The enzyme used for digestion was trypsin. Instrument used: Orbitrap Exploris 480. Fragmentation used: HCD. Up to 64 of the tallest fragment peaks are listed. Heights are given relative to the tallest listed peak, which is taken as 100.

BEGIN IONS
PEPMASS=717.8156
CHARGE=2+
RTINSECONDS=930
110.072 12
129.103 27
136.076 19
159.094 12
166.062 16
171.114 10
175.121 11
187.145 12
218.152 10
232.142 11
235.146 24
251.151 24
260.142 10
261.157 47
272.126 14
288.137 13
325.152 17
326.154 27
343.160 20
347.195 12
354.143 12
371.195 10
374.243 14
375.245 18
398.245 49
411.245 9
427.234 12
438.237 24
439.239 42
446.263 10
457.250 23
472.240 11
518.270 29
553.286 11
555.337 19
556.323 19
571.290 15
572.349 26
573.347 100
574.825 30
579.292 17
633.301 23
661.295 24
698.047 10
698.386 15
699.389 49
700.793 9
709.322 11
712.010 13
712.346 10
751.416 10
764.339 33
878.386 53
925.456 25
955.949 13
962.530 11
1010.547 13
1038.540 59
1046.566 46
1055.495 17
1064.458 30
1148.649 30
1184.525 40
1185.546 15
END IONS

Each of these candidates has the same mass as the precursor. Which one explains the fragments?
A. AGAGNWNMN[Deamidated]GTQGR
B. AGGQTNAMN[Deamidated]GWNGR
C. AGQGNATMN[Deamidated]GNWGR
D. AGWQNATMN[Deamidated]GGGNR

A, namely AGAGNWNMN[Deamidated]GTQGR. Per candidate, the matched b and y ions number 7 for A, 2 for B, 2 for C and 2 for D.

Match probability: 98%
Fragment matches: imm. W at 159.094, y1+ at 175.121, y2+ at 232.142, b5-NH3+ at 354.143, y5+ at 518.270, y6+ at 633.301, y7+ at 764.339, y8+ at 878.386, y9+ at 1064.458